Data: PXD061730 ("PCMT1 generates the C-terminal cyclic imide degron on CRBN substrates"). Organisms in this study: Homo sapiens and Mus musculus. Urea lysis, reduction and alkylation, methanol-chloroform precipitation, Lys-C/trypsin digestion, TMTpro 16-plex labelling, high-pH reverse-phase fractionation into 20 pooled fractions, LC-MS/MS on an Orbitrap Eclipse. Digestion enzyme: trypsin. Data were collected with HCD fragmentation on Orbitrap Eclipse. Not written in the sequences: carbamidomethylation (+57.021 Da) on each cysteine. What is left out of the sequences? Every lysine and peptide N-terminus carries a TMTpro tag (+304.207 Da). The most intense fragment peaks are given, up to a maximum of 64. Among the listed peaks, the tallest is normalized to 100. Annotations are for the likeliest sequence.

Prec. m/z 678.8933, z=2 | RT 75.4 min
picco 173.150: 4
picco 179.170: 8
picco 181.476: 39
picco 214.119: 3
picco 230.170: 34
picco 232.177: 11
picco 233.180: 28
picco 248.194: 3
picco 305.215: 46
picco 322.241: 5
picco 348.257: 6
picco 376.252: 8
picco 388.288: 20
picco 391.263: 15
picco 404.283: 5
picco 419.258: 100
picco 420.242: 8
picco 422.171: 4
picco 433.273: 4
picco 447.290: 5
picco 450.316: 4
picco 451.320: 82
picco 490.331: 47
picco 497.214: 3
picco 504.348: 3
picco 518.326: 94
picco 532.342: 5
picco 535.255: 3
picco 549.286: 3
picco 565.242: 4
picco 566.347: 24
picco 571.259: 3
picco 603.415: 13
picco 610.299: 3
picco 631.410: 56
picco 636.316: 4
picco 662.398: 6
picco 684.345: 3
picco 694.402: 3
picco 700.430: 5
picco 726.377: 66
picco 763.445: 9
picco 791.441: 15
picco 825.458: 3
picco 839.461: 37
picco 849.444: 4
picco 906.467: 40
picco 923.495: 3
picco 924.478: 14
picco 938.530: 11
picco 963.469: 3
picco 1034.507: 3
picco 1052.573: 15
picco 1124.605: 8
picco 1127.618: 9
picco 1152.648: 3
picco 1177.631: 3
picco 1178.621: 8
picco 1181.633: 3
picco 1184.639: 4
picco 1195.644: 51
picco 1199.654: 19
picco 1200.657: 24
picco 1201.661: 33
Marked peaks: 305.22 cleaved tag, 348.26 a1, 376.25 b1, 447.29 b2, 451.32 y1, 490.33 a3, 518.33 b3, 566.35 y2, 603.42 a4, 631.41 b4, 726.38 y3, 763.45 a5, 791.44 b5, 839.46 y4, 906.47 b6
Assignment: AAALCDK, 0.99
Modified residues: only the fixed ones | Chemical formula: C46[13C]14H103N11[15N]4O17S | Calculated mass: 1355.7728 Da | Precursor error: -0.6 ppm | Cleavages seen: 6 of 6 | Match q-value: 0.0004 | Observed mass: 1355.772 Da | Residues whose order the peaks leave open: none